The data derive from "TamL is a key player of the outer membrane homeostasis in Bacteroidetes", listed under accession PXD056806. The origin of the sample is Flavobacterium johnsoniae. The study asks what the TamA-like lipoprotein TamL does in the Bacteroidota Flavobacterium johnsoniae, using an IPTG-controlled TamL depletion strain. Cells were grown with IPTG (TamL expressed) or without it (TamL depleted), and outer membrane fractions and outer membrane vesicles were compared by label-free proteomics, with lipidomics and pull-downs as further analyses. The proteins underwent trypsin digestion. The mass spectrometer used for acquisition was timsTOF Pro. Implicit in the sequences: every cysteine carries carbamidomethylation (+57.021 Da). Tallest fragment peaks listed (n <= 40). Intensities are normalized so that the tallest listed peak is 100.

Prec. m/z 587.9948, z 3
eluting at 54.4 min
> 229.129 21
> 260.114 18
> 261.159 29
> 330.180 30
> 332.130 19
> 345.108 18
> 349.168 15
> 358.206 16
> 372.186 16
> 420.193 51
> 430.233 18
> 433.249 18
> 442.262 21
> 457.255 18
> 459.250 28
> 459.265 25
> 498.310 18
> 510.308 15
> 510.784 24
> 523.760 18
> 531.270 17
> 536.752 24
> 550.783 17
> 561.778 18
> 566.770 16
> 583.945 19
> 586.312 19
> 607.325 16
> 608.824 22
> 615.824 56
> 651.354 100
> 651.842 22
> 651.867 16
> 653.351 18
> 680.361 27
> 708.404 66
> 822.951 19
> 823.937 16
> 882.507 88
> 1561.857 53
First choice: VTFLAPNHPVLNTPNK (fairly high, 90%)
Elemental formula: C81H128N22O22
Mass error: +3.0 ppm
Explained intensity: 42%
Bonds covered: 7 of 15
Explained peaks:
ion	m/z
y2	261.159
y3	358.206
y4	459.250
y8	882.507
y11²⁺	615.824
y12²⁺	651.354
y14	1561.857
y8-NH3²⁺	433.249
y11-NH3²⁺	607.325
y15-H2O²⁺	822.951
b3-H2O	330.180